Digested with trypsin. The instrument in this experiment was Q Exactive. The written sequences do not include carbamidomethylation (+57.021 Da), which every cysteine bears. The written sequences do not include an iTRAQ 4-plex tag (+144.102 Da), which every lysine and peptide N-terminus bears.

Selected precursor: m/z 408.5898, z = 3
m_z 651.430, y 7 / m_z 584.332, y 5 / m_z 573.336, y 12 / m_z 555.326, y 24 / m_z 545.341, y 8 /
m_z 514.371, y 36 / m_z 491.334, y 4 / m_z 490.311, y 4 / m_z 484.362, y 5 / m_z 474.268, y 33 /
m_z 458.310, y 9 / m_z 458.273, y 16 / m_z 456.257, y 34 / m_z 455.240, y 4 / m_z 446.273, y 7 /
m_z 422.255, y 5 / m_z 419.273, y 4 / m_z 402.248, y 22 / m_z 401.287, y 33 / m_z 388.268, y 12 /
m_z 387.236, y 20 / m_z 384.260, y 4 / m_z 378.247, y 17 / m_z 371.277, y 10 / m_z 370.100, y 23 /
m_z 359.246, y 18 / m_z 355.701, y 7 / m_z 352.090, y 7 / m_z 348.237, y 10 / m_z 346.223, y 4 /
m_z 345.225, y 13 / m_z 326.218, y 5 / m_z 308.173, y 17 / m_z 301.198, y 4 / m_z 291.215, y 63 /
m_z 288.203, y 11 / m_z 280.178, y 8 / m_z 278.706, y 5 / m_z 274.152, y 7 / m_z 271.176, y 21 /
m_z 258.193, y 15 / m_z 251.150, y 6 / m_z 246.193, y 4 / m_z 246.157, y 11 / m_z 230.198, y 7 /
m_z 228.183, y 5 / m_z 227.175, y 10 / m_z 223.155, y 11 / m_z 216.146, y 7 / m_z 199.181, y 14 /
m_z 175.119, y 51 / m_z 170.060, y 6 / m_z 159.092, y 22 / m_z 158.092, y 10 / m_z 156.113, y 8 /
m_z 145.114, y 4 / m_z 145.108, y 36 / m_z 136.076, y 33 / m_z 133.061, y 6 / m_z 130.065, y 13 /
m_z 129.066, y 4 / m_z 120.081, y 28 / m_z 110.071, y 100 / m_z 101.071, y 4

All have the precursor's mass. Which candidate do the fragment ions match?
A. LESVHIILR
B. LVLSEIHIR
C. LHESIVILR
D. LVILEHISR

Option A. The b and y ion matches total 12 for A, 3 for B, 4 for C and 2 for D.

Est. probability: 99%
Peak identities:
m/z 110.071: imm(H)
m/z 175.119: y1
m/z 514.371: y4
m/z 145.108: cleaved tag
m/z 456.257: b3-H2O
m/z 401.287: y3
m/z 474.268: b3
m/z 555.326: b4-H2O
m/z 271.176: y2-NH3
m/z 387.236: b2
m/z 258.193: b1
m/z 199.181: internal II-CO
m/z 573.336: b4
m/z 288.203: y2
m/z 223.155: internal HI-CO
m/z 158.092: y1-NH3
m/z 227.175: internal II
m/z 545.341: a4
m/z 651.430: y5
m/z 446.273: a3
m/z 355.701: b5++
m/z 230.198: a1
m/z 251.150: internal HI
m/z 326.218: y5++
m/z 419.273: y7++
m/z 384.260: y3-NH3